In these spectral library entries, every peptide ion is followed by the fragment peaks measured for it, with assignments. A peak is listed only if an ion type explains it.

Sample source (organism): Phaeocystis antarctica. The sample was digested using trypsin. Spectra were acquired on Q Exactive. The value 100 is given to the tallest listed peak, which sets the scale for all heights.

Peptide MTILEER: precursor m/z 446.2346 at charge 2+
* 74.061 -> 3.9 = Imm-T,
* 84.045 -> 3.8 = Imm-E-H2O,
* 86.097 -> 100.0 = Imm-L/I,
* 102.055 -> 4.8 = Imm-E,
* 104.053 -> 36.7 = Imm-M,
* 112.087 -> 1.1 = Imm-R-NH3,
* 158.092 -> 2.3 = y1-NH3,
* 175.119 -> 18.0 = y1,
* 187.144 -> 12.4 = TI-CO internal,
* 197.128 -> 3.7 = TI-H2O internal,
* 199.180 -> 6.9 = IL-CO internal,
* 205.100 -> 15.3 = a2,
* 215.085 -> 10.2 = b2-H2O,
* 215.139 -> 13.2 = TI internal,
* 227.175 -> 2.0 = IL internal,
* 233.095 -> 9.8 = b2,
* 243.134 -> 7.1 = LE internal,
* 304.161 -> 13.5 = y2,
* 328.168 -> 1.5 = b3-H2O,
* 433.203 -> 8.8 = y3,
* 546.288 -> 19.6 = y4,
* 659.373 -> 17.0 = y5,
* 760.420 -> 8.2 = y6
How sure: near certain